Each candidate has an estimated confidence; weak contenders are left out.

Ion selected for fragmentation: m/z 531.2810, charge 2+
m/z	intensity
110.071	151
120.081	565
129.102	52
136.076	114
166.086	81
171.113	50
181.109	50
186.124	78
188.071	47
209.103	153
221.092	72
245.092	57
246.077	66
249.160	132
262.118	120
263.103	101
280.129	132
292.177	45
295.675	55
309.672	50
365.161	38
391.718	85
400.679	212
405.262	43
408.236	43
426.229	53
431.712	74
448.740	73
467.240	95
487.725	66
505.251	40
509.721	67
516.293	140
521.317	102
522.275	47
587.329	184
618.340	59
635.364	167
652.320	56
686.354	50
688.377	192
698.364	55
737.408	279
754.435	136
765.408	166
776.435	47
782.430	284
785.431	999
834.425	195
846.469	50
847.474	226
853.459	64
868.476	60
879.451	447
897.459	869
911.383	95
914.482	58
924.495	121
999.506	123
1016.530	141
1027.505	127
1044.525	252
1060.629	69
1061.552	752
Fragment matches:
* 110.071 = immonium H
* 120.081 = immonium F
* 166.086 = y1
* 181.109 = a2
* 209.103 = b2
* 262.118 = y2-H2O
* 263.103 = y2-NH3
* 280.129 = y2
* 309.672 = b6-NH3++
* 391.718 = b7++
* 408.236 = b4
* 448.740 = b8++
* 521.317 = b5
* 522.275 = precursor-H2O++
* 618.340 = b6-NH3
* 635.364 = b6
* 754.435 = a7
* 765.408 = b7-NH3
* 782.430 = b7
* 853.459 = y7
* 879.451 = b8-NH3
* 924.495 = y8
* 1061.552 = precursor
Sequence: HAKAINFNF
Reliability: secure, 99%
Modifications: none; Explained intensity: 41%; Protein match: Glutamine--tRNA ligase (QARS1, P47897); Location: 280-288; Measured neutral mass: 1060.547 Da

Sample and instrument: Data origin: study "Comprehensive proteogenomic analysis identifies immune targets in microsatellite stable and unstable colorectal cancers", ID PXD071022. Species: Homo sapiens. Experimental condition: material: primary tumor tissue (colon); clinical group: colorectal adenocarcinoma; extract: HLA class I peptides (W6/32 immunoprecipitation). No protease step here; the peptides were measured undigested. MS used: Orbitrap Ascend.